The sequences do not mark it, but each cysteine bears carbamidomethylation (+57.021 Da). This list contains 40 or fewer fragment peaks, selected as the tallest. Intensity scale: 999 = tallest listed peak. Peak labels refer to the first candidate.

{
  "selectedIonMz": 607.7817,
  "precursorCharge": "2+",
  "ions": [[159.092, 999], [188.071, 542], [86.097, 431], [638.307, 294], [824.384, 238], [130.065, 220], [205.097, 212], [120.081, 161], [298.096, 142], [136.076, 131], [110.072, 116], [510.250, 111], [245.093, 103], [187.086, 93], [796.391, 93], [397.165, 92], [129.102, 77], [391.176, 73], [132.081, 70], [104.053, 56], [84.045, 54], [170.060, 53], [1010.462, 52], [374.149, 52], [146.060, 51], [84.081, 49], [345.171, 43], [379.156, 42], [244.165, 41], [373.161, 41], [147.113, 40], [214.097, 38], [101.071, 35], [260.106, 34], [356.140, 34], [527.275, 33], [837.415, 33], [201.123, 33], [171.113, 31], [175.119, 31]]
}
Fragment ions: 205.10: y1; 391.18: y2; 298.10: b2; 397.17: b3; 510.25: b4; 638.31: b5; 824.38: b6; 1010.46: b7; 187.09: y1-H2O; 379.16: b3-H2O; 796.39: a6; 260.11: internal-CV; 84.05: immonium Q-NH3; 86.10: immonium L/I; 101.07: immonium Q; 110.07: immonium H; 159.09: immonium W
Best hit: HCVLQWWW
Est. probability: 0.50
Alternative assignments: HCVIQWWW 0.50
Mass alone cannot separate the I and L versions.
Precursor neutral mass: 1213.549 Da

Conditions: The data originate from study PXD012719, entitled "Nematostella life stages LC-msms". Sample: Nematostella vectensis. Digest: trypsin. MS instrument: Q Exactive. Charge deconvolution was applied to those fragments whose charge was readable.